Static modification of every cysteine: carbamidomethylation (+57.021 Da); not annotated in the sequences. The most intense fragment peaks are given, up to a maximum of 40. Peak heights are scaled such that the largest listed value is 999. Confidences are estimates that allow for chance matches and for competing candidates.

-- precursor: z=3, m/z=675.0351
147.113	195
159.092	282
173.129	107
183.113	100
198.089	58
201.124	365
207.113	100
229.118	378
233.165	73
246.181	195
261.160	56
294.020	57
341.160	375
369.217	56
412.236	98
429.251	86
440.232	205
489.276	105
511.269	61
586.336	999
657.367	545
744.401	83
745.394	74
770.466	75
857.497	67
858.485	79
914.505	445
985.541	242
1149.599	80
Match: LDLSSVFLYAGSIAPGWVK
Estimated confidence: very high, 99%
Formula: C97H147N21O26
Calculated monoisotopic mass: 2022.0826 Da
Precursor error: +0.4 ppm
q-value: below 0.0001
Residues the ladder does not order: L1-D2, L3-Y9, G16-W17
Peak labels: y1 = 147.113 | y2 = 246.181 | y4 = 489.276 | y5 = 586.336 | y6 = 657.367 | y7 = 770.466 | y8 = 857.497 | y8++ = 429.251 | y9 = 914.505 | y10 = 985.541 | b2 = 229.118 | b7-H2O = 744.401 | a2 = 201.124 | int. FL-CO = 233.165 | int. FL = 261.160 | int. PGW = 341.160 | int. PGWV = 440.232 | immonium W = 159.092

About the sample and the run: This sample is of Microbacterium sp. origin. Sample conditions: strain: HG3. Digest: trypsin. Spectrometer: Q Exactive HF.